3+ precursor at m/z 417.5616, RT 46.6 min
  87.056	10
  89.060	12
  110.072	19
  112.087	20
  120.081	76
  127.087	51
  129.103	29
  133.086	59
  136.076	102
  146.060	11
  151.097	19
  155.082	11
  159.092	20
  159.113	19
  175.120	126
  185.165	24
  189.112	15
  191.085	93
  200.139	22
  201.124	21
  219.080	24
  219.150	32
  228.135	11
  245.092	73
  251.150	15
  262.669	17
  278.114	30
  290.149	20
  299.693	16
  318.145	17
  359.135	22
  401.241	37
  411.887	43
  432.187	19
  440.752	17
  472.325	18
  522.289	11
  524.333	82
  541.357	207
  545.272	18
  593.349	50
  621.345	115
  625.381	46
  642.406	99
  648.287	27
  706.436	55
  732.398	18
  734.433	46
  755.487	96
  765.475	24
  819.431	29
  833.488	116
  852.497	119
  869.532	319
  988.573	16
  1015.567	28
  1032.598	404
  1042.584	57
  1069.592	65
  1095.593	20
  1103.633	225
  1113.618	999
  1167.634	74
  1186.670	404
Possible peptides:
1) M[Oxidation]AYNITPLRR | 0.99
Precursor error: +2.3 ppm | Bonds covered: 7 of 9 | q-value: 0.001 | Neutral mass: 1249.663 Da
What each peak is:
- N immonium, 87.056
- R-17 immonium, 112.087
- Y immonium, 136.076
- b2-64, 155.082
- y1, 175.120
- a2, 191.085
- int. NI-28, 200.139
- b2, 219.080
- int. NI, 228.135
- y4-17(2+), 262.669
- int. YN, 278.114
- b3-64, 318.145
- parent-17(3+), 411.887
- b4-64, 432.187
- y4-17, 524.333
- y4, 541.357
- b5-64, 545.272
- y5-17, 625.381
- y5, 642.406
- y6, 755.487
- y7, 869.532
- y8-17, 1015.567
- y8, 1032.598
- y9, 1103.633

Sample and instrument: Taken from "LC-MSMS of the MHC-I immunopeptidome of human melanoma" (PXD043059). The origin of the sample is Homo sapiens. Experimental condition: extract: MHC class I immunoprecipitated peptides. Was there a digestion step? No, the peptides were measured without protease treatment. Spectra were acquired on orbitrap.